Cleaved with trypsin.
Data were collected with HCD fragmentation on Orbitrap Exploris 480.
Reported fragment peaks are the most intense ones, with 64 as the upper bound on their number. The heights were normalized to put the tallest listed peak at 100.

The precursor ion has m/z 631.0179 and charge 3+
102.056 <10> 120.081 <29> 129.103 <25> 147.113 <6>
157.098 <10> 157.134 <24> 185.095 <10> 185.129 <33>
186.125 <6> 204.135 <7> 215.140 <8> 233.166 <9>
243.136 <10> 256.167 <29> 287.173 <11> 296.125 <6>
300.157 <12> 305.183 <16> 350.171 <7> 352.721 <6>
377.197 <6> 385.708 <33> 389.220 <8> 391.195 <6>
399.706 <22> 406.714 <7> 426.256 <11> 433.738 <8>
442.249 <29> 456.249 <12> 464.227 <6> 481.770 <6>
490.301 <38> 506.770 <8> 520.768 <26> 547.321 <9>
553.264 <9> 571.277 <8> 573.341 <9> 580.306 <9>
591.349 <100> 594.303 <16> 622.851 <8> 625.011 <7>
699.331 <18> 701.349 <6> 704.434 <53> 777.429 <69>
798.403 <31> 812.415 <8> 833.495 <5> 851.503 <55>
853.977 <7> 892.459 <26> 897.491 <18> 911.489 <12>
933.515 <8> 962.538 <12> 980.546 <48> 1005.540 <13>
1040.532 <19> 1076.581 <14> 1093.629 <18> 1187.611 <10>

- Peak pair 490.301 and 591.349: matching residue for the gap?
  The gap is 101.048, which matches threonine (T), residue mass 101.048.

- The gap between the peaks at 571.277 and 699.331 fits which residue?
  The peaks are 128.054 apart, matching glutamine (Q) with residue mass 128.059.

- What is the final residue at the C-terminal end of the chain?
  That is lysine (K).

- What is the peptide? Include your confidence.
  PSEKEQVLEFLTGKTGK
Confidence in the match: high

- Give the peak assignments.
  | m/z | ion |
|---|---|
| 591.349 | y6 |
| 851.503 | y8 |
| 704.434 | y7 |
| 980.546 | y9 |
| 490.301 | y5 |
| 798.403 | b7 |
| 120.081 | immonium F |
| 520.768 | b9^2 |
| 129.103 | y1-H2O |
| 399.706 | b7^2 |
| 1040.532 | b9 |
| 1093.629 | y10 |
| 897.491 | y16^2 |
| 699.331 | b6 |
| 594.303 | b10^2 |
| 305.183 | y3 |
| 962.538 | y9-H2O |
| 456.249 | b8^2 |
| 911.489 | b8 |
| 426.256 | y8^2 |
| 287.173 | y3-H2O |
| 1187.611 | b10 |
| 243.136 | internal-LE |
| 185.095 | b2 |
| 102.056 | immonium E |
| 157.098 | a2 |
| 573.341 | y6-H2O |
| 553.264 | b5-H2O |
| 547.321 | y10^2 |
| 215.140 | internal-LT |
| 571.277 | b5 |
| 204.135 | y2 |
| 625.011 | precursor-H2O^3 |
| 853.977 | y15^2 |
| 350.171 | b6^2 |
| 481.770 | y9-H2O^2 |
| 352.721 | y7^2 |
| 186.125 | y2-H2O |
| 147.113 | y1 |
| 391.195 | b7-NH3^2 |
| 296.125 | b3-H2O |
| 833.495 | y8-H2O |
Likely interfering peptide: ALALDPSYALAR (2+), giving b2 185.129, b3 256.167, y7 777.429, y8 892.459, y9 1005.540, y10 1076.581